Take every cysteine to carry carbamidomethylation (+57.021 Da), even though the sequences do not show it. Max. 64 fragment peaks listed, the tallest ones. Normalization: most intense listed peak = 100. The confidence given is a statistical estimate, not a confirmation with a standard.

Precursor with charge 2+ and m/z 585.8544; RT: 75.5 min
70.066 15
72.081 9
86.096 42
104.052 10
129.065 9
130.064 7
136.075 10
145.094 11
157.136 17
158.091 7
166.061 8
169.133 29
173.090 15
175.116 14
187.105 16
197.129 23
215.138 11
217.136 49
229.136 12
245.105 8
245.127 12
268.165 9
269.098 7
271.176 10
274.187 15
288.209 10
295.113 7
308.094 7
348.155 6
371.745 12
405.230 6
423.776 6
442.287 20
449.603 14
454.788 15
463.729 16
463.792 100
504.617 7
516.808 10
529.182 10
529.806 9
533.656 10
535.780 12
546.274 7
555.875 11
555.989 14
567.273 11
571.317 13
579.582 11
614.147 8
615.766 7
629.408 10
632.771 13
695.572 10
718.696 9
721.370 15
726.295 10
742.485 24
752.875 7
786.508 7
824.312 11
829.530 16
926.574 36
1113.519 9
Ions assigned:
70.07	Imm-P
72.08	Imm-V
86.10	Imm-L/I
104.05	Imm-M
158.09	y1-NH3
175.12	y1
217.14	a2
245.13	b2
274.19	y2
371.75	y6^2+
405.23	b7-NH3^2+
454.79	y8-H2O^2+
463.79	y8^2+
629.41	y5
742.49	y6
829.53	y7
926.57	y8
Peptide call: LMPSLLK[Carbamyl]AVR
Confidence in the match: 85%
Chemical formula: C52H95N15O13S; Monoisotopic mass: 1169.6954 Da; Bonds covered: 6 of 9; Source protein: 3'(2'),5'-bisphosphate nucleotidase (L484_020691, W9QUB9); Residues: 337-346; Neutral mass: 1169.694 Da

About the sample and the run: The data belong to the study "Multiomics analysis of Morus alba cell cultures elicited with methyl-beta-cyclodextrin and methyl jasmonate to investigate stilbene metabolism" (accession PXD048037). The sample was obtained from Morus alba. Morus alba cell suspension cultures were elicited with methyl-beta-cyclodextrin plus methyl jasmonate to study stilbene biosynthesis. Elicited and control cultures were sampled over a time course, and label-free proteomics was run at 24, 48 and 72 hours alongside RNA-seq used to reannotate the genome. The sample: material: suspension culture cells; extract: total protein, phenol extraction, tryptic digest. Enzyme used for proteolysis: trypsin. Spectra from 6550 iFunnel Q-TOF LC/MS, fragmentation method CID.